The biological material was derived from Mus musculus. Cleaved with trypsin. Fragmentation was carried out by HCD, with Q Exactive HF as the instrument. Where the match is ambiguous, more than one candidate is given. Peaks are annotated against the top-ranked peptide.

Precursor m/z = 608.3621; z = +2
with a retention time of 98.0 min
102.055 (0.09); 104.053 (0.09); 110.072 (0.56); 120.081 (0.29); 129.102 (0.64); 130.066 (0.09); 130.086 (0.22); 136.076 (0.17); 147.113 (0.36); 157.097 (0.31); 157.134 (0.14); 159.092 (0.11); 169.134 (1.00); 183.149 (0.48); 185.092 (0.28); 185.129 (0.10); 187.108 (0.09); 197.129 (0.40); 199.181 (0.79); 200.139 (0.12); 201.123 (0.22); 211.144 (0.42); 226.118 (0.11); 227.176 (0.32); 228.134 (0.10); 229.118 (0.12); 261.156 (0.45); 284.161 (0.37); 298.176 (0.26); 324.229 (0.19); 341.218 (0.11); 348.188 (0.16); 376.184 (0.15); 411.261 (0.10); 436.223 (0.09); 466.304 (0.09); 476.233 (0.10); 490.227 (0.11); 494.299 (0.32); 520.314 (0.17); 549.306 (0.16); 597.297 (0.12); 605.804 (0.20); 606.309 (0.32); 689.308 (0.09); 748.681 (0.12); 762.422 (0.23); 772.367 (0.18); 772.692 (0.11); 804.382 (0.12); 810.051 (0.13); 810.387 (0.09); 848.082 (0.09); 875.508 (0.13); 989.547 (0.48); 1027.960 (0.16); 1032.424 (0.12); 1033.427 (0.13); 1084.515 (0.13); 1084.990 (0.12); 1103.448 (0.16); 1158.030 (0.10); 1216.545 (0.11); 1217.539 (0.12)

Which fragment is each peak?
y1-H2O at 129.10, y1-NH3 at 130.09, y1 at 147.11, a2 at 199.18, b2 at 227.18, b3 at 341.22, y4 at 436.22, y5 at 549.31, y7 at 762.42, y8 at 875.51, y9 at 989.55

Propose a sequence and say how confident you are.
LININVLSVCK
Confidence in the match: 99%
Other possibilities: none in contention

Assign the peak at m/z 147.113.
m/z 147.113 is assigned as y1, that is, the last residue (K), charge 1+.

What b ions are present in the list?
b2 and b3.